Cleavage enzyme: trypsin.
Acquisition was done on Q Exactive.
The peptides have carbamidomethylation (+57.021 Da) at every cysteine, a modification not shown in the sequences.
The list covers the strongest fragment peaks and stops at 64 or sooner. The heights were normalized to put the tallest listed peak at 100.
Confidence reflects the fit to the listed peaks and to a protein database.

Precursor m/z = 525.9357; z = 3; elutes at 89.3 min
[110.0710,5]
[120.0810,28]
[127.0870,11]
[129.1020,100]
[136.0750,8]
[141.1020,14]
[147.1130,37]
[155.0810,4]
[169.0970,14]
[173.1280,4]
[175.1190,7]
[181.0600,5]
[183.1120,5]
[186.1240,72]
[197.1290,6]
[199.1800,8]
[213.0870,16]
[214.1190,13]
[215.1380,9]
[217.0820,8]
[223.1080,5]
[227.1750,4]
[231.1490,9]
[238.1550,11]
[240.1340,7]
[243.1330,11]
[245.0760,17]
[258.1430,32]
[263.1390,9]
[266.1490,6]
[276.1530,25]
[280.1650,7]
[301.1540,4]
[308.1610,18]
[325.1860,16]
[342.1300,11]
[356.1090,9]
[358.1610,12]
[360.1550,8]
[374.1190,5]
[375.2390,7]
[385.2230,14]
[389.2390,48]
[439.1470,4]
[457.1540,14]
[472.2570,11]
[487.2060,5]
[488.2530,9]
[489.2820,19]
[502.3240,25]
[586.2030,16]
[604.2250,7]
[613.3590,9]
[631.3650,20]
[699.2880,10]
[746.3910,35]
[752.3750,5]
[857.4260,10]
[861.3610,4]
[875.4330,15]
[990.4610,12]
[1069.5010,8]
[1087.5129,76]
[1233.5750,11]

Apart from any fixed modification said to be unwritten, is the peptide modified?
Modifications to report: none.

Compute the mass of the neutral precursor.
The expression (m/z − 1.00728) × 3 evaluates to 1574.785 Da.

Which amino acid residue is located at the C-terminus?
That is lysine (K).

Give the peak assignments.
147.1130 y1, 276.1530 y2, 389.2390 y3, 502.3240 y4, 631.3650 y5, 746.3910 y6, 875.4330 y7, 990.4610 y8, 1087.5129 y9, 214.1190 b2, 489.2820 b4, 129.1020 y1-H2O, 258.1430 y2-H2O, 613.3590 y5-H2O, 857.4260 y7-H2O, 1069.5010 y9-H2O, 325.1860 b3-NH3, 472.2570 b4-NH3, 186.1240 a2, 199.1800 IL-CO internal, 213.0870 PD internal, 215.1380 EI-CO internal, 217.0820 DE-CO internal, 227.1750 IL internal, 243.1330 EI internal, 245.0760 DE internal, 342.1300 PDE internal, 356.1090 EDE-H2O internal, 358.1610 DEI internal, 360.1550 FPD internal, 374.1190 EDE internal, 375.2390 VKF internal, 457.1540 PDED internal, 487.2060 EDEI internal, 488.2530 KFPD internal, 120.0810 imm(F)

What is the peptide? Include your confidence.
1. NVKFPDEDEILEK | secure

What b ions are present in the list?
b2 and b4.

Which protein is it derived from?
Eukaryotic translation initiation factor 2 subunit 2 (Eif2s2, A6KI11), residues 130 to 142.

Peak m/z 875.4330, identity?
Assignment for m/z 875.4330: y7, i.e. the last 7 residues (EDEILEK), charge 1+.

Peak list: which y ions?
y1, y2, y3, y4, y5, y6, y7, y8 and y9.